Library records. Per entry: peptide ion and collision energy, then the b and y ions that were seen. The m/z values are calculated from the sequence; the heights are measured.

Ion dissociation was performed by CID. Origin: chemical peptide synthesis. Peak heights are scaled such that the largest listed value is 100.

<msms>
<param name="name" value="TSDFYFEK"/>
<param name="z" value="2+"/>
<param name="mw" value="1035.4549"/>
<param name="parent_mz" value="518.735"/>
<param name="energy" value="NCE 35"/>
<mz>189.087 276.155 304.114 423.224 424.695 451.182 468.211 586.287 614.246 733.356 761.314 848.383 890.357 935.415</mz>
<intensity>25.3 3.3 9.9 16.5 7.7 5.5 2.2 20.9 4.4 26.4 2.2 100.0 5.5 8.8</intensity>
<ann>"b2" "y2" "b3" "y3" "y6 2+" "b4" "y7 2+" "y4" "b5" "y5" "b6" "y6" "b7" "y7"</ann>
</msms>

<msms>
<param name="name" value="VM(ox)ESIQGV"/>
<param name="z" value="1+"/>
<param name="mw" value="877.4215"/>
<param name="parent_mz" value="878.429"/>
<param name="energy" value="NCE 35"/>
<mz>247.111 303.166 376.154 416.250 463.186 503.282 576.270 632.325 704.328 761.350 779.360</mz>
<intensity>2.0 6.0 22.0 5.0 16.0 5.0 63.0 19.0 100.0 43.0 7.0</intensity>
<ann>"b2" "y3" "b3" "y4" "b4" "y5" "b5" "y6" "b6" "b7" "y7"</ann>
</msms>

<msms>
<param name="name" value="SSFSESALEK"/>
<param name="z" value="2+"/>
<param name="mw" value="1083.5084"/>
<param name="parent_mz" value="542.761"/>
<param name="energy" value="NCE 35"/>
<mz>175.071 276.155 322.140 389.239 409.172 455.729 460.277 499.245 547.309 625.246 676.351 696.284 763.383 809.368 910.452 938.410</mz>
<intensity>10.4 10.4 7.5 11.9 11.9 100.0 11.9 9.0 1.5 6.0 26.9 4.5 79.1 9.0 62.7 11.9</intensity>
<ann>"b2" "y2" "b3" "y3" "b4" "y8 2+" "y4" "y9 2+" "y5" "b6" "y6" "b7" "y7" "b8" "y8" "b9"</ann>
</msms>

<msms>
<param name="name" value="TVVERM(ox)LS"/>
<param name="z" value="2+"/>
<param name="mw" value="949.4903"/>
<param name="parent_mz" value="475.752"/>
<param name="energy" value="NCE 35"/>
<mz>201.123 219.134 293.171 300.192 366.169 375.694 423.231 425.229 429.234 522.270 585.336 651.313 732.371 750.381 845.455</mz>
<intensity>42.6 6.4 4.3 6.4 19.2 34.0 66.0 6.4 21.3 8.5 10.6 19.2 10.6 100.0 6.4</intensity>
<ann>"b2" "y2" "b5 2+" "b3" "y3" "y6 2+" "b7 2+" "y7 2+" "b4" "y4" "b5" "y5" "b6" "y6" "b7"</ann>
</msms>

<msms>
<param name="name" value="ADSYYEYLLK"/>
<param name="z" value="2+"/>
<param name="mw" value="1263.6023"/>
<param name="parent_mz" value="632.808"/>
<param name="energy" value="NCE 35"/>
<mz>187.071 260.197 274.103 373.281 437.167 496.260 536.344 539.776 597.290 600.230 665.387 729.273 828.450 892.336 991.513 1005.420 1078.546 1118.504</mz>
<intensity>3.0 7.0 6.0 10.0 6.0 2.0 17.0 22.0 2.0 9.0 30.0 7.0 100.0 5.0 18.0 9.0 40.0 12.0</intensity>
<ann>"b2" "y2" "b3" "y3" "b4" "y7 2+" "y4" "y8 2+" "y9 2+" "b5" "y5" "b6" "y6" "b7" "y7" "b8" "y8" "b9"</ann>
</msms>

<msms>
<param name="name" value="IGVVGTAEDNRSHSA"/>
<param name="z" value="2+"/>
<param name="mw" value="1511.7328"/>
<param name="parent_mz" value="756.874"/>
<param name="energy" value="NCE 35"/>
<mz>270.181 314.146 369.250 401.178 426.271 458.199 493.718 527.319 544.242 556.788 557.279 572.753 598.356 600.304 622.287 668.834 671.322 700.332 712.350 727.398 786.349 842.425 915.391 956.468 986.429 1087.476 1112.569 1144.498 1199.601 1243.566</mz>
<intensity>11.1 6.3 6.3 4.8 7.9 4.8 6.3 15.9 3.2 7.9 11.1 14.3 12.7 9.5 50.8 98.4 36.5 22.2 100.0 15.9 14.3 7.9 22.2 1.6 23.8 14.3 7.9 39.7 9.5 4.8</intensity>
<ann>"b3" "y3" "b4" "y4" "b5" "y8 2+" "y9 2+" "b6" "y10 2+" "b11 2+" "y5" "y11 2+" "b7" "b12 2+" "y12 2+" "b13 2+" "y6" "y14 2+" "b14 2+" "b8" "y7" "b9" "y8" "b10" "y9" "y10" "b11" "y11" "b12" "y12"</ann>
</msms>

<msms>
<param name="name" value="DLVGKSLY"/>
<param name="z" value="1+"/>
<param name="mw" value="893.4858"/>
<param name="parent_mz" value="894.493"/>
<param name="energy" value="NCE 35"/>
<mz>328.187 385.208 510.292 513.303 567.314 600.335 666.382 713.419 779.466</mz>
<intensity>8.0 8.0 9.0 21.0 35.0 42.0 15.0 100.0 23.0</intensity>
<ann>"b3" "b4" "y4" "b5" "y5" "b6" "y6" "b7" "y7"</ann>
</msms>

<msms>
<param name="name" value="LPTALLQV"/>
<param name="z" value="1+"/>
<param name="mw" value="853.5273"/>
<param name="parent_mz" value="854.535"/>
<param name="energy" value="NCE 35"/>
<mz>312.192 359.229 383.229 472.313 496.313 543.350 609.397 644.398 737.456 741.451</mz>
<intensity>1.0 2.0 23.0 2.0 63.0 3.0 89.0 1.0 100.0 5.0</intensity>
<ann>"b3" "y3" "b4" "y4" "b5" "y5" "b6" "y6" "b7" "y7"</ann>
</msms>